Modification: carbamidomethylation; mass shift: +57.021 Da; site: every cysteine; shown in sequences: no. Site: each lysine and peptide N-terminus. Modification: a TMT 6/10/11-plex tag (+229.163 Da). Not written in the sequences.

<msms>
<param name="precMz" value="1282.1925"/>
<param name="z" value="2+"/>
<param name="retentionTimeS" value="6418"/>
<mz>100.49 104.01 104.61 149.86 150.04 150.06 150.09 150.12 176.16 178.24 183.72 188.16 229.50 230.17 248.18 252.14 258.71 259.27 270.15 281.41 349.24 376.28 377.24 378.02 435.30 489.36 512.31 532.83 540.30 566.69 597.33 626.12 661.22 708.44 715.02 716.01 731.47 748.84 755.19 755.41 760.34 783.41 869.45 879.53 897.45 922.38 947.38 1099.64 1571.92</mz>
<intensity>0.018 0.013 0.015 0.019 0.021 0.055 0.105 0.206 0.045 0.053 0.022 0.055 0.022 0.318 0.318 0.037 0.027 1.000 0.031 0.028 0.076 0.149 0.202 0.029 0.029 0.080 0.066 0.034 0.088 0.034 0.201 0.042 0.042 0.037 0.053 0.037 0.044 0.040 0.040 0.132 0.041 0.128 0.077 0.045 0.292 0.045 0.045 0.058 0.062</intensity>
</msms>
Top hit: FYGWNPATLSVGYFQNIK
Assignment confidence: fairly confident
Mods: only the fixed ones
Mass error: +1.1 ppm
Protein: Octanoyltransferase LipM (lipM, P54511)
Location: 41-58
Taxon: Bacillus subtilis
Observed mass: 2562.370 Da
Peak annotations: 230.17 is tag ion, 897.45 is b5+, 377.24 is b1+, 597.33 is b3+, 376.28 is y1+, 755.41 is a4+, 783.41 is b4+, 540.30 is b2+, 489.36 is y2+, 869.45 is a5+, 349.24 is a1+, 512.31 is a2+, 731.47 is y4+, 252.14 is int. PAT-H2O, 270.15 is int. PAT

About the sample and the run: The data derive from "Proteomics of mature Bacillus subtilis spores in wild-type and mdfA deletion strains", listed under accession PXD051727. Biological source: Bacillus subtilis PY79. Sample conditions: strain: PY79; material: mature spores; extract: high pH reversed-phase peptide fraction; fraction: 8. Digestion: trypsin. Instrument of acquisition: Orbitrap Fusion.